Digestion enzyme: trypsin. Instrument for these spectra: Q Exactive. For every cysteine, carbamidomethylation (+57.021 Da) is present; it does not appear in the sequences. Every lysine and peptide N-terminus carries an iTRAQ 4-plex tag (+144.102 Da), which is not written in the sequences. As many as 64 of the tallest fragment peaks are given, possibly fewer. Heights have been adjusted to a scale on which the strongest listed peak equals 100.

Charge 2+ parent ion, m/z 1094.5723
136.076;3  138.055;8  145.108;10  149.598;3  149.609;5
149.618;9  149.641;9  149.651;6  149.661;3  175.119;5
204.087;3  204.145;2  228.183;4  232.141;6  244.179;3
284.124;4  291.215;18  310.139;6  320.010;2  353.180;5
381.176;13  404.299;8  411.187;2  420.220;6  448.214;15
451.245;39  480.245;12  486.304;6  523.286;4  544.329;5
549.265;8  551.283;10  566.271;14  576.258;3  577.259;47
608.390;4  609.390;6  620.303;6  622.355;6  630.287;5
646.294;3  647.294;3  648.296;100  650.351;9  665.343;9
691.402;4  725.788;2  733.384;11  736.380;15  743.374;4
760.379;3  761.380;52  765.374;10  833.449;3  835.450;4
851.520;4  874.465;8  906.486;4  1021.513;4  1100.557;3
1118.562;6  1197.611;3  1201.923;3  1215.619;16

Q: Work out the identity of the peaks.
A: 291.215 (y1) | 451.245 (y2) | 566.271 (y3) | 665.343 (y4) | 736.380 (y5) | 835.450 (y6) | 906.486 (y7) | 1021.513 (y8) | 1118.562 (y9) | 1215.619 (y10) | 232.141 (b1) | 448.214 (b3) | 577.259 (b4) | 648.296 (b5) | 761.380 (b6) | 874.465 (b7) | 1100.557 (y9-H2O) | 1197.611 (y10-H2O) | 630.287 (b5-H2O) | 743.374 (b6-H2O) | 204.145 (a1) | 420.220 (a3) | 549.265 (a4) | 620.303 (a5) | 733.384 (a6) | 284.124 (PDA internal) | 310.139 (PPD internal) | 381.176 (PPDA internal) | 480.245 (PPDAV internal) | 551.283 (PPDAVA internal) | 145.108 (whole tag)

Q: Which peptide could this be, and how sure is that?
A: SSEEALIVPPDAVAVDCK [0.99]